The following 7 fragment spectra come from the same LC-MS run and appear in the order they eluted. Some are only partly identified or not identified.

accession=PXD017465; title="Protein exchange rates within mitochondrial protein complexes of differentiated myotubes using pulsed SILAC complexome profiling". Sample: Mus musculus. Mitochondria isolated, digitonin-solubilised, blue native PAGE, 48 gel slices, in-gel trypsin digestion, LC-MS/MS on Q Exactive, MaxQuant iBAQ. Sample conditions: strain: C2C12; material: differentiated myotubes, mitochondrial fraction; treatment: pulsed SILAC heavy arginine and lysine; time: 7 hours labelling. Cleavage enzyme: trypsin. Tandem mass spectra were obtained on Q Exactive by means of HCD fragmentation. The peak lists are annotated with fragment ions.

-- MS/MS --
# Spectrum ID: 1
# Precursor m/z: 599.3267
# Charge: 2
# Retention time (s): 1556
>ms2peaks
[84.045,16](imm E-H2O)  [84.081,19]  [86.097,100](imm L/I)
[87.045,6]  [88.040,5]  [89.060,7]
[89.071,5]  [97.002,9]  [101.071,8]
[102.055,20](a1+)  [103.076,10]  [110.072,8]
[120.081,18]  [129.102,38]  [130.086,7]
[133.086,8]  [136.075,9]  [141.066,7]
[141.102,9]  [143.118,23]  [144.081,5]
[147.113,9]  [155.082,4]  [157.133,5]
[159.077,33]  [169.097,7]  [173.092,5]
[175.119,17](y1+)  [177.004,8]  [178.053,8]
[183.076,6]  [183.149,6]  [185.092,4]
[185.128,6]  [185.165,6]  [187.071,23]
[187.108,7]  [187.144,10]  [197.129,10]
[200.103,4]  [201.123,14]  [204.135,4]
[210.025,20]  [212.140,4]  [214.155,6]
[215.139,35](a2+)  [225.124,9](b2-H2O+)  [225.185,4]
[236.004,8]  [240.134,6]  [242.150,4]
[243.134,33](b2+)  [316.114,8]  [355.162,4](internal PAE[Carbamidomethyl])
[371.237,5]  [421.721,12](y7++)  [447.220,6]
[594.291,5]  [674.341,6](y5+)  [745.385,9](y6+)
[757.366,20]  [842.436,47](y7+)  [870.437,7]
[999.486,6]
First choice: ELIPAE[Carbamidomethyl]EALR
Conf.: 35%
Runners-up: ELIPAEE[Carbamidomethyl]ALR (35%)
The doubt is over which residue is modified.

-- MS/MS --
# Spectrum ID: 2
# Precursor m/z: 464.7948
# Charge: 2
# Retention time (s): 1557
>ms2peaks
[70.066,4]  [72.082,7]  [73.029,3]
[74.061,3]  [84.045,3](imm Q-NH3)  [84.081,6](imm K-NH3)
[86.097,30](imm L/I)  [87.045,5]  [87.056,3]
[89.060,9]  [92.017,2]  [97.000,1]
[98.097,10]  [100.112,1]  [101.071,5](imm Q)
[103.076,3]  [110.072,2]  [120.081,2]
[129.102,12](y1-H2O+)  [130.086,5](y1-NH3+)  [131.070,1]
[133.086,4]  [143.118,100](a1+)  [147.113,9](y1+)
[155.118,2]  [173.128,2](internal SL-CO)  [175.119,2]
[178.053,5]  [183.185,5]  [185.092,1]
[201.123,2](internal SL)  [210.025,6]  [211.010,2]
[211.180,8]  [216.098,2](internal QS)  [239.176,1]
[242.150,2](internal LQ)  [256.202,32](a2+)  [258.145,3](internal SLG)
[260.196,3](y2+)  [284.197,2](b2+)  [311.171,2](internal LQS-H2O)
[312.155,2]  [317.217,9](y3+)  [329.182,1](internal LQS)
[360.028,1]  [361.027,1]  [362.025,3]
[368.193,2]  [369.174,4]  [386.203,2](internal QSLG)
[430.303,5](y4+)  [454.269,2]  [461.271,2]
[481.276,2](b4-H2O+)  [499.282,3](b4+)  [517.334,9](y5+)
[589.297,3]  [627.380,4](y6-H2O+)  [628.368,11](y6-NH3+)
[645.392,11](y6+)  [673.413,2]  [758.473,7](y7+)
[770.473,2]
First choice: [Carbamidomethyl]-LLQSLGLK
Conf.: 90%

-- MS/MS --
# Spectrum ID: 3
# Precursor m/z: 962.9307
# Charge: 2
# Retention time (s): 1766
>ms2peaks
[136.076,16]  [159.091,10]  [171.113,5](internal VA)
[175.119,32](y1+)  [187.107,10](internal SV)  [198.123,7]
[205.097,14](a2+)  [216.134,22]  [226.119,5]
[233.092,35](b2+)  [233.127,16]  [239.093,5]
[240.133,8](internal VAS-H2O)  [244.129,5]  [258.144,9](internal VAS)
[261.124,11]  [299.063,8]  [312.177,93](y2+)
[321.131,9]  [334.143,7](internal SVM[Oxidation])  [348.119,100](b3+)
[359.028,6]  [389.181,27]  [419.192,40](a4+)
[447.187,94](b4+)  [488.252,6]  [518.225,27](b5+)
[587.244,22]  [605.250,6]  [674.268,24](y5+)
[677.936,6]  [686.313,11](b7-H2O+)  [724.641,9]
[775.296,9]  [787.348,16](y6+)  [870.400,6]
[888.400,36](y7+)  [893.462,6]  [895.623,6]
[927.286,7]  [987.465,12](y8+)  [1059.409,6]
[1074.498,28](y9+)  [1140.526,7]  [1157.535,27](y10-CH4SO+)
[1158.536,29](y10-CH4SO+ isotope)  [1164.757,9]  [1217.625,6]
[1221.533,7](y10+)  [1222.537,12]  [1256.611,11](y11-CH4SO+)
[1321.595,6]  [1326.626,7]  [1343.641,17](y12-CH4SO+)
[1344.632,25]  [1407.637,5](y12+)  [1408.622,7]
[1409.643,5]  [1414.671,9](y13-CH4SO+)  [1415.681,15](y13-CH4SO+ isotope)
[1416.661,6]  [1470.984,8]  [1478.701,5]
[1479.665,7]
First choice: [Formyl]-GFDVASVM[Oxidation]SVTLSC[Carbamidomethyl]DHR
Conf.: 90%

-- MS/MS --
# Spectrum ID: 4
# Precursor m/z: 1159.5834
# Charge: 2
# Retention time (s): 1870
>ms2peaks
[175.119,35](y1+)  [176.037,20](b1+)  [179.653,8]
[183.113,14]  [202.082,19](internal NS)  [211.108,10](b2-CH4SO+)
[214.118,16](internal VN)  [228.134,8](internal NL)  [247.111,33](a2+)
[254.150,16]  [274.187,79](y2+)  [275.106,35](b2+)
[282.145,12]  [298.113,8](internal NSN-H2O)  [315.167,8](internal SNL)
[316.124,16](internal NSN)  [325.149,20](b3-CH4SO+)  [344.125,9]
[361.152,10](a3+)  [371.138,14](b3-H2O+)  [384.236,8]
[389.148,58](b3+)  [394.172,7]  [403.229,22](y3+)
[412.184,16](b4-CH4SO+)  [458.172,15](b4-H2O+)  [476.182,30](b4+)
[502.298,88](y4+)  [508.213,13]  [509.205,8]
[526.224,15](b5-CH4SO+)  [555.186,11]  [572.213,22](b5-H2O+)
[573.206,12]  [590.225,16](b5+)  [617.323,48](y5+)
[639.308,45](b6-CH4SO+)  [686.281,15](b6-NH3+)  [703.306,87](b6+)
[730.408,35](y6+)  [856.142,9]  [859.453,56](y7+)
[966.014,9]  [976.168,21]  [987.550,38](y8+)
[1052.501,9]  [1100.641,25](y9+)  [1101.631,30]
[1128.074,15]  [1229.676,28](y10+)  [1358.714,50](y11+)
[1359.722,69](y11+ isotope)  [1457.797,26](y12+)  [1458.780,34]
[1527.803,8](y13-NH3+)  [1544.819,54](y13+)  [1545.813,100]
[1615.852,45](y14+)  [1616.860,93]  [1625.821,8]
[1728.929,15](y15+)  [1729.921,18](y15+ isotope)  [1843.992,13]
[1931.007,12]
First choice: [Formyl]-M[Oxidation]VNSNLASVEELKEIDVEVR
Conf.: 90%

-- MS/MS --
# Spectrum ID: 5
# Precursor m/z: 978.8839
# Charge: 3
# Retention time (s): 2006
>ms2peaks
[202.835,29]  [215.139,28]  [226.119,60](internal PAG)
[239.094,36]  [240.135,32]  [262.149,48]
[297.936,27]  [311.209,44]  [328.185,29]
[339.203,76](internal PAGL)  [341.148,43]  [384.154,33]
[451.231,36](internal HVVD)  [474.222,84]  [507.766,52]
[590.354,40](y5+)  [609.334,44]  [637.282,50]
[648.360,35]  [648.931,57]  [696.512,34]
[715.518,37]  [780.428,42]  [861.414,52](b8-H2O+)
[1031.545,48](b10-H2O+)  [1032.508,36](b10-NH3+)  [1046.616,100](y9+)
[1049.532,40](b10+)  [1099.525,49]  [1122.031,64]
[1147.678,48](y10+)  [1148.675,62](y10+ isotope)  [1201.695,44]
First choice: QNHVVDVSVAVSTPAGLITPIVFNAHIK[Label:13C(6)15N(2)]
Conf.: 60%

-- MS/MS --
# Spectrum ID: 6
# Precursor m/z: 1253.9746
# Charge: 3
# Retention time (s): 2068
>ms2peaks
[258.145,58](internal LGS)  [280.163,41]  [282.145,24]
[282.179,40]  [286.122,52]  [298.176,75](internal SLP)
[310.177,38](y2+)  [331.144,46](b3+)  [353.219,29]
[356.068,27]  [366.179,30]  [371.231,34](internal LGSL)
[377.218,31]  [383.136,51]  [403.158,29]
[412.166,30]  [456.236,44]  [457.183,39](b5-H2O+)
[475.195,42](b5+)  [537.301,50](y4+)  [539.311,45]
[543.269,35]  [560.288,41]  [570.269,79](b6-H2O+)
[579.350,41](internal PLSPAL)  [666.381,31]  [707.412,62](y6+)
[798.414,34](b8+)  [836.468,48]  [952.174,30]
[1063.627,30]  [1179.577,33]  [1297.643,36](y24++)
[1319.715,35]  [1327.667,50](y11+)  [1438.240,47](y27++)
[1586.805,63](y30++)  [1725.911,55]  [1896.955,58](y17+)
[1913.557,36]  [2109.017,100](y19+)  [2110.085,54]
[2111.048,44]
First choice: GC[Carbamidomethyl]LGSLPLSPALSVALN[Deamidated]PDGDQVAVGYREDGINIYK
Conf.: 85%

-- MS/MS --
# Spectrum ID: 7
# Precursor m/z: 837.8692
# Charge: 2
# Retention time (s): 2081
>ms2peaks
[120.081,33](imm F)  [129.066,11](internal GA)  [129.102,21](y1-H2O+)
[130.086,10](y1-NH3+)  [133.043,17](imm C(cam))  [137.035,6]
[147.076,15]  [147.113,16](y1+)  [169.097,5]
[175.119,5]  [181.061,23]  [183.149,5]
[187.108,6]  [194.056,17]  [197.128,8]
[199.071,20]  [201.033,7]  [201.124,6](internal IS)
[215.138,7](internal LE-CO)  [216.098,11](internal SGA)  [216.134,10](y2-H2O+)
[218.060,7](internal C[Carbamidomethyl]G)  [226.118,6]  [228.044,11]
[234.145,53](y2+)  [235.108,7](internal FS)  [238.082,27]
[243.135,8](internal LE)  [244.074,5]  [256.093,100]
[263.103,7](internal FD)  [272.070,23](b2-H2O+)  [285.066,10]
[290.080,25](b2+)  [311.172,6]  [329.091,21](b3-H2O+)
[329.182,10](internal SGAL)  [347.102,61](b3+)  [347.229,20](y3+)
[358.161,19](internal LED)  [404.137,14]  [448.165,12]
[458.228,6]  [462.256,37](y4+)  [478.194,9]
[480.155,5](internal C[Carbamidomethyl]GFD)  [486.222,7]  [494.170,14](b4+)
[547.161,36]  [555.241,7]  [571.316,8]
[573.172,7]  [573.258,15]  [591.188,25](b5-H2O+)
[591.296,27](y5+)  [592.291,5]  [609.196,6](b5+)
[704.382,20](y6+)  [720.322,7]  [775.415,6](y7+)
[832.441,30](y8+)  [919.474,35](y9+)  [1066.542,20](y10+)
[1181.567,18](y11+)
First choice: [Formyl]-TC[Carbamidomethyl]GFDFSGALEDISK
Conf.: 90%